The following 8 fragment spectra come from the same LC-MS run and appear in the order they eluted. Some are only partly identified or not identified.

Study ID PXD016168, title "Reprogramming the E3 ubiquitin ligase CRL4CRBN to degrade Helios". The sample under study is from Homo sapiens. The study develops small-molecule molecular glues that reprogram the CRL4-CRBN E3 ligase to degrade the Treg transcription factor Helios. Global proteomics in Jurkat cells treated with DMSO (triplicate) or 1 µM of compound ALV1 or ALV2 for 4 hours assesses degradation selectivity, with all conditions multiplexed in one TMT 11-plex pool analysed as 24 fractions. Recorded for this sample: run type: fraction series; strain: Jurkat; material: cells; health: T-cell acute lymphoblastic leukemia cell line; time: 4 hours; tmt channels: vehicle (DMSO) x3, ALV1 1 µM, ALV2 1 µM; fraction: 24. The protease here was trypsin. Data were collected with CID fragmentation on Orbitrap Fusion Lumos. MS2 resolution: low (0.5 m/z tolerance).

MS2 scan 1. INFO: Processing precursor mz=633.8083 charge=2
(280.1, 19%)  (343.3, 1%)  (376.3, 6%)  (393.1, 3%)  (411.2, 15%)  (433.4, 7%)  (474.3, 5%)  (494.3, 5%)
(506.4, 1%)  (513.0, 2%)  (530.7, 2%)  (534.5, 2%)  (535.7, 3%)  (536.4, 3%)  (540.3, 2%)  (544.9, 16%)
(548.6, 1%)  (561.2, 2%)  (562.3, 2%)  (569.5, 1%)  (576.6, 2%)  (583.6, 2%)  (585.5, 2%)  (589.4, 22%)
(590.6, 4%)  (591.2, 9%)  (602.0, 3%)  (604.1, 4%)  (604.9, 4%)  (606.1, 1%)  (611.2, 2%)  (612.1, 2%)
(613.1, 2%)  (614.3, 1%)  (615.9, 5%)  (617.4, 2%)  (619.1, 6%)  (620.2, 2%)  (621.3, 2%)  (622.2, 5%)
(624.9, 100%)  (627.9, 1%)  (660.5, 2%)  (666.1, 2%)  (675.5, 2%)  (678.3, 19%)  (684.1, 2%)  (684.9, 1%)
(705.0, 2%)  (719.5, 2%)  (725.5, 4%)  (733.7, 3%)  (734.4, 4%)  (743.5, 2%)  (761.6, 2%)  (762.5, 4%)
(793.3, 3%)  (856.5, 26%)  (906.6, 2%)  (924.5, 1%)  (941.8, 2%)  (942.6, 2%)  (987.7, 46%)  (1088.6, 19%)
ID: (tmt)-MLDPGLMTC(cam)
Posterior probability: 99%
Formula: C50[13C]4H92N11[15N]O16S3; Calculated monoisotopic mass: 1265.6021 Da; Bonds covered: 6 of 8
Peak assignments: 280.1 = y2; 393.1 = y3-H2O; 411.2 = y3; 474.3 = b2; 589.4 = b3; 624.9 = prec-H2O^2; 678.3 = y6; 725.5 = b5-H2O; 743.5 = b5; 793.3 = y7; 856.5 = b6; 987.7 = b7; 1088.6 = b8

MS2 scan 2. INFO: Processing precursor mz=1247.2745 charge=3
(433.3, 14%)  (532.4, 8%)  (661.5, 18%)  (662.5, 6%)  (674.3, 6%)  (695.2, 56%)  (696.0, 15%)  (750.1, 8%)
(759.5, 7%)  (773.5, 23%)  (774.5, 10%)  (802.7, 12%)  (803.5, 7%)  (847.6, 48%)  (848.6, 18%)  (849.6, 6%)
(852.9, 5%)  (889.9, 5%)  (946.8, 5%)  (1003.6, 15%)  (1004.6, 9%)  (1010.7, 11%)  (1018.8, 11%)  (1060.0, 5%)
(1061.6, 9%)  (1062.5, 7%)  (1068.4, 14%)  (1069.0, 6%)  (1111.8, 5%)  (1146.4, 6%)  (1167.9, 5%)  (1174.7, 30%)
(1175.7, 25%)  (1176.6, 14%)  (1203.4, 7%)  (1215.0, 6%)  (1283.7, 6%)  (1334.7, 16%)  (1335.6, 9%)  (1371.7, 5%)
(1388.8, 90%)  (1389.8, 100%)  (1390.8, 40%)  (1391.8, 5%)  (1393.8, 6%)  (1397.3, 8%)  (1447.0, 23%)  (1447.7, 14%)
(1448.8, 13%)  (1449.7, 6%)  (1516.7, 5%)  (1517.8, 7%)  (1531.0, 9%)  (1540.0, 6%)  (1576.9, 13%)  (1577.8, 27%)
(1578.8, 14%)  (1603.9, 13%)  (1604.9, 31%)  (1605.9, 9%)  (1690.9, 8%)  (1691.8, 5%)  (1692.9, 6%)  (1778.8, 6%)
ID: (tmt)-VSEEVC(cam)QLC(cam)LEN(deam)SEEVSQPC(cam)QGVSVEVGK(tmt) via the M+1 peak
Posterior probability: 60%
Other possibilities: (tmt)-VSEEVC(cam)QLC(cam)LENSEEVSQPC(cam)Q(deam)GVSVEVGK(tmt) via the M+1 peak (15%); (tmt)-VSEEVC(cam)QLC(cam)LENSEEVSQ(deam)PC(cam)QGVSVEVGK(tmt) via the M+1 peak (5%)
Peak assignments (first sequence): 433.3 = y2; 532.4 = y3; 661.5 = y4; 662.5 = y4 isotope; 674.3 = b4; 695.2 = y11^2; 773.5 = b5; 774.5 = b5 isotope; 802.7 = y13^2; 847.6 = y6; 848.6 = y6 isotope; 1003.6 = y8; 1004.6 = y8 isotope; 1018.8 = b15^2; 1061.6 = b7; 1062.5 = b7 isotope; 1068.4 = b16^2; 1146.4 = y19^2; 1174.7 = b8; 1175.7 = b8 isotope; 1203.4 = y20^2; 1334.7 = b9; 1335.6 = b9 isotope; 1371.7 = y11-NH3; 1388.8 = y11; 1397.3 = b22^2; 1447.0 = b23^2; 1447.7 = b10; 1448.8 = b10 isotope; 1531.0 = b25-H2O^2; 1540.0 = b25^2; 1576.9 = b11; 1603.9 = y13; 1778.8 = b13

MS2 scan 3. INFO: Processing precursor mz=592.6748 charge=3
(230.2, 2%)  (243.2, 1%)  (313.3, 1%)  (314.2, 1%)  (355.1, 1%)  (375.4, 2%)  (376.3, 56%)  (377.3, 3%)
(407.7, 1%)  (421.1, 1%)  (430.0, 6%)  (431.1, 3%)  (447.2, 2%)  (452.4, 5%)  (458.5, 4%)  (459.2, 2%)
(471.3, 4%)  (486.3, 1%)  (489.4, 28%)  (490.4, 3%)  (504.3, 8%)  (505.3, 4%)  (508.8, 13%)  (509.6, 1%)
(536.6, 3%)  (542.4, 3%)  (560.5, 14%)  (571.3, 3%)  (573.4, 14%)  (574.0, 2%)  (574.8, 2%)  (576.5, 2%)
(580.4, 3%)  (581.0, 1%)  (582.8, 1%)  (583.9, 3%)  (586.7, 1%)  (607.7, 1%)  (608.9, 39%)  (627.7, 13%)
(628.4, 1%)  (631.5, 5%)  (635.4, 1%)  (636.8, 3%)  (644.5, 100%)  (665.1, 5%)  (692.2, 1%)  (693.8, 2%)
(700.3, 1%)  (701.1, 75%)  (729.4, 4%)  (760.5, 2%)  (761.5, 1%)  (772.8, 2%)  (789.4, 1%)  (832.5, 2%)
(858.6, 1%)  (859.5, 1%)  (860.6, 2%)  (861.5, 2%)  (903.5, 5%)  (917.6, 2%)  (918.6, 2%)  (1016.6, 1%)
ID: (tmt)-QGNMTAALQ(deam)AALK(tmt)
Posterior probability: 99%
Formula: C71[13C]8H136N18[15N]2O23S; Calculated monoisotopic mass: 1775.0017 Da; Bonds covered: 5 of 12
Peak assignments: 376.3 = y1; 377.3 = y1 isotope; 452.4 = b7^2; 489.4 = y2; 490.4 = y2 isotope; 542.4 = y3-H2O; 560.5 = y3; 573.4 = b9^2; 608.9 = b10^2; 631.5 = y4; 644.5 = b11^2; 701.1 = b12^2; 903.5 = b7

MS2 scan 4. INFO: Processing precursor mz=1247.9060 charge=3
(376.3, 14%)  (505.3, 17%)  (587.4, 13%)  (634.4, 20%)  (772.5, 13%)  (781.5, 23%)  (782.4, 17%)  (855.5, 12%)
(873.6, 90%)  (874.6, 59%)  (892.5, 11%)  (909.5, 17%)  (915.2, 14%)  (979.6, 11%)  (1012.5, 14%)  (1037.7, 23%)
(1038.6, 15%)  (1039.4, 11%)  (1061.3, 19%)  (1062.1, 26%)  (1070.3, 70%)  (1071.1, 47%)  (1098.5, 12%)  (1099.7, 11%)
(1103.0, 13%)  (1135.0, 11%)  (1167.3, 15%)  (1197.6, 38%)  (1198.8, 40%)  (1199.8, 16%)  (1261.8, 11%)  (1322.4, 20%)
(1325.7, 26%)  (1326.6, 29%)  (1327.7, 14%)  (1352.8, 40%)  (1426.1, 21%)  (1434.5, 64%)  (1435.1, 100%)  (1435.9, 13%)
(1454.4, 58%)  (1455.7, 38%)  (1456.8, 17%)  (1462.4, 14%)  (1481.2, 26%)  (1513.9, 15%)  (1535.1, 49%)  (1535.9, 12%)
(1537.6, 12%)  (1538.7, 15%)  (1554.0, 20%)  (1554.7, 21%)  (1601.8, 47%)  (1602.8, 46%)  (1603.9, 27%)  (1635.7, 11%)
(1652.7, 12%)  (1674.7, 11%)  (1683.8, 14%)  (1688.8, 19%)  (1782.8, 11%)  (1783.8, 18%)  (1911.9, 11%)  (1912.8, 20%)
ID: (tmt)-ELDQGTPQYM(ox)ENMEQVFEQC(cam)QQFEEK(tmt) via the M+2 peak
Posterior probability: 35%
Other possibilities: (tmt)-ELDQGTPQYM(ox)EN(deam)MEQVFEQC(cam)QQFEEK(tmt) via the M+1 peak (30%); (tmt)-ELDQGTPQYMENM(ox)EQVFEQC(cam)QQFEEK(tmt) via the M+2 peak (25%)
Peak assignments (first sequence): 376.3 = y1; 505.3 = y2; 587.4 = b3; 634.4 = y3; 772.5 = b5; 781.5 = y4; 855.5 = b6-H2O; 873.6 = b6; 874.6 = b6 isotope; 909.5 = y5; 915.2 = y12^2; 979.6 = y13^2; 1037.7 = y6; 1038.6 = y6 isotope; 1061.3 = b16-H2O^2; 1070.3 = b16^2; 1098.5 = b8; 1197.6 = y7; 1261.8 = b9; 1325.7 = y8; 1434.5 = y20^2; 1554.0 = b23^2; 1601.8 = y10; 1602.8 = y10 isotope; 1683.8 = y11-NH3; 1782.8 = b13; 1911.9 = b14

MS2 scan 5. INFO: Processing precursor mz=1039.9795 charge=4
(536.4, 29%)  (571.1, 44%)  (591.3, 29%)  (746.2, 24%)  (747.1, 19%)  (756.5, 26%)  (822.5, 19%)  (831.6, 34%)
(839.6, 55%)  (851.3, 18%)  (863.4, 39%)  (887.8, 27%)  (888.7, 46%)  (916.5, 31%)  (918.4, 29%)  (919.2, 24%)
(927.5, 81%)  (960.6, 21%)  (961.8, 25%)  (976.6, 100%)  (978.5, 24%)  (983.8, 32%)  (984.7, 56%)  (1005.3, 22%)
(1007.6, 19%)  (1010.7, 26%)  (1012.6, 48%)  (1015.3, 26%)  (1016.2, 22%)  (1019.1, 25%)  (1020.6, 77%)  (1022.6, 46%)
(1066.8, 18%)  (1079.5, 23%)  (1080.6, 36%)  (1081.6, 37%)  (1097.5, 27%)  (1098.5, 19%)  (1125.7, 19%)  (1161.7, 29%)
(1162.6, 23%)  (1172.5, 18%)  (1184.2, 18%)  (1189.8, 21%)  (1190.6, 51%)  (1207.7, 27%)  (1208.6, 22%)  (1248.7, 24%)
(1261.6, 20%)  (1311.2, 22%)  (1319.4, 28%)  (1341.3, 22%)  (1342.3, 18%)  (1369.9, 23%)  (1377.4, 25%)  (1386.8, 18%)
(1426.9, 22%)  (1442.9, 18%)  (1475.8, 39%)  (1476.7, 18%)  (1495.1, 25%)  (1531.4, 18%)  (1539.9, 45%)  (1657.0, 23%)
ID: (tmt)-QAFHVTC(cam)AQFAGLLC(cam)EEEGNGADNVQYC(cam)GYC(cam)K(tmt) via the M+2 peak
Posterior probability: 70%
Other possibilities: (tmt)-QAFHVTC(cam)AQFAGLLC(cam)EEEGN(deam)GADNVQYC(cam)GYC(cam)K(tmt) via the M+1 peak (10%)
Either deamidation, or the instrument picked a heavier isotope.
Peak assignments (first sequence): 536.4 = y2; 746.2 = b11^2; 756.5 = y4; 887.8 = b14^2; 916.5 = y5; 1079.5 = y6; 1189.8 = b19^2; 1207.7 = y7; 1208.6 = y7 isotope

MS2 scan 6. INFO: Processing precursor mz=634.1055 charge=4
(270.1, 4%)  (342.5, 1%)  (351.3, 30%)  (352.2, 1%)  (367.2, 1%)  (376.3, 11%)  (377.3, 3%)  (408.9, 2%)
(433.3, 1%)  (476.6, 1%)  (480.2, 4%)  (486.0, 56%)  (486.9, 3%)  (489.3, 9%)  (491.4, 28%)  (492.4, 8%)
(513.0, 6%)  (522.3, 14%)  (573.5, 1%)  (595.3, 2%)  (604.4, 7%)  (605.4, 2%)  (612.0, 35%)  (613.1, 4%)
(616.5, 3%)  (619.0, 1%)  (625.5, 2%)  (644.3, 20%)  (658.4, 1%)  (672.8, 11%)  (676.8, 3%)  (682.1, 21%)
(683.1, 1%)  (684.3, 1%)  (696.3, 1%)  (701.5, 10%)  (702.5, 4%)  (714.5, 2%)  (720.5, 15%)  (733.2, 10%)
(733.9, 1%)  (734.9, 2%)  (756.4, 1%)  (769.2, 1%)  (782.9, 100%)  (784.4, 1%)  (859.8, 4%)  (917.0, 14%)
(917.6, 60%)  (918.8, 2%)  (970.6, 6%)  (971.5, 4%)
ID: (tmt)-SLSVFHHWQIVPGDPLDK(tmt)
Posterior probability: 99%
Formula: C113[13C]8H183N27[15N]2O30; Calculated monoisotopic mass: 2532.3895 Da; Bonds covered: 8 of 17
Peak assignments: 351.3 = y4^2; 376.3 = y1; 377.3 = y1 isotope; 408.9 = y5^2; 486.0 = y7^2; 489.3 = a3 or b10^3; 491.4 = y2; 492.4 = y2 isotope; 522.3 = b11^3; 604.4 = y3; 605.4 = y3 isotope; 612.0 = b14^3; 616.5 = b4; 644.3 = b15^3; 682.1 = b16^3; 701.5 = y4; 702.5 = y4 isotope; 720.5 = b17^3; 733.2 = b10^2; 782.9 = b11^2; 917.0 = b14^2; 970.6 = y7; 971.5 = y7 isotope

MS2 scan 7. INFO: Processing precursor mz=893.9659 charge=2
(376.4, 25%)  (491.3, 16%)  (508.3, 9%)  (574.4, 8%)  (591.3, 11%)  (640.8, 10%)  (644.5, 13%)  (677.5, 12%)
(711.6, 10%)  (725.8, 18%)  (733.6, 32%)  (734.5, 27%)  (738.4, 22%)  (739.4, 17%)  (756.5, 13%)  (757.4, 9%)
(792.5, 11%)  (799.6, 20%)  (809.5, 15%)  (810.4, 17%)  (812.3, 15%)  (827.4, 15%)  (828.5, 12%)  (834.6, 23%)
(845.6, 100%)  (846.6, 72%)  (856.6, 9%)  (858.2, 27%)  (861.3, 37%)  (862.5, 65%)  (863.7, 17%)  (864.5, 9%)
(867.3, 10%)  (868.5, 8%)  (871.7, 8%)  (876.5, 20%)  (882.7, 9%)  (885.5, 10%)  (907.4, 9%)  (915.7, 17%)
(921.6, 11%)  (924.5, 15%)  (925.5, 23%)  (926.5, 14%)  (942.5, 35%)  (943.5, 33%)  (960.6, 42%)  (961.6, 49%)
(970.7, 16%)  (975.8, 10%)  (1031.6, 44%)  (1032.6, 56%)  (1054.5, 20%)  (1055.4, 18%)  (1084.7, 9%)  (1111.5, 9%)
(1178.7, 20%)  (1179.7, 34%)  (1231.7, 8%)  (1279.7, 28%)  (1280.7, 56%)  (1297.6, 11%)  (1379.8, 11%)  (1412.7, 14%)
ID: GFGFVTFADPASVDK(tmt)
Posterior probability: 99%
Formula: C81[13C]4H124N17[15N]O24; Calculated monoisotopic mass: 1785.9140 Da; Bonds covered: 8 of 14
Peak assignments: 376.4 = y1; 491.3 = y2; 508.3 = b5; 591.3 = b6-H2O; 677.5 = y4; 738.4 = b7-H2O; 756.5 = b7; 809.5 = b8-H2O; 827.4 = b8; 845.6 = y6; 924.5 = b9-H2O; 942.5 = b9; 960.6 = y7; 1031.6 = y8; 1178.7 = y9; 1179.7 = b12-H2O; 1279.7 = y10

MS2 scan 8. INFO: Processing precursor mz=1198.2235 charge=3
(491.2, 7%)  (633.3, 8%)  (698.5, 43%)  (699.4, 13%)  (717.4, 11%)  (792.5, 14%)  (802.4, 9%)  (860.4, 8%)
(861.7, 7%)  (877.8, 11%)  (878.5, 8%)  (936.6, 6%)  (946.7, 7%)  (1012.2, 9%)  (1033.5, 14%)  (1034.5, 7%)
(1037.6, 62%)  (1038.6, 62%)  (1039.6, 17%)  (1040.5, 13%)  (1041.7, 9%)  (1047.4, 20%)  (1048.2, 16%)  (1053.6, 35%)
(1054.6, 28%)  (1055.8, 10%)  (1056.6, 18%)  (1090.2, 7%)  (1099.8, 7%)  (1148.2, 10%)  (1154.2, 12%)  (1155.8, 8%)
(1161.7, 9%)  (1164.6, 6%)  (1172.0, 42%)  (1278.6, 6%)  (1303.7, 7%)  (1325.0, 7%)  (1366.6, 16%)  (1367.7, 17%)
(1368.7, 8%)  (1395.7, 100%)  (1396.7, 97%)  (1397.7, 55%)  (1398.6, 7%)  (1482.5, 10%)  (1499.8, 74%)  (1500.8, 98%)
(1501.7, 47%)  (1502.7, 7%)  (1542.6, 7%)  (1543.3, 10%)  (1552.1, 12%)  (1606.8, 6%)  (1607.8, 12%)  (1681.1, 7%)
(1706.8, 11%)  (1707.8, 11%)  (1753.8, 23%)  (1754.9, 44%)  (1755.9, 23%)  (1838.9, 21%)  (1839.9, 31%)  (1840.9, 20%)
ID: (tmt)-LYQSAGGM(ox)PGGMPGGFPGGGAPPSGGASSGPTIEEVD via the M+1 peak
Posterior probability: 50%
Other possibilities: (tmt)-LYQ(deam)SAGGM(ox)PGGMPGGFPGGGAPPSGGASSGPTIEEVD (15%); (tmt)-LYQ(deam)SAGGMPGGM(ox)PGGFPGGGAPPSGGASSGPTIEEVD (5%)
Peak assignments (first sequence): 491.2 = y4; 698.5 = b12^2; 792.5 = b5; 802.4 = y7; 878.5 = a7; 946.7 = y9; 1033.5 = y10; 1034.5 = y10 isotope; 1047.4 = b21^2; 1053.6 = b8; 1054.6 = b8 isotope; 1090.2 = y25-H2O^2; 1161.7 = y12; 1395.7 = b12 or b30^2; 1499.8 = y16; 1606.8 = b15; 1753.8 = b16; 1838.9 = y21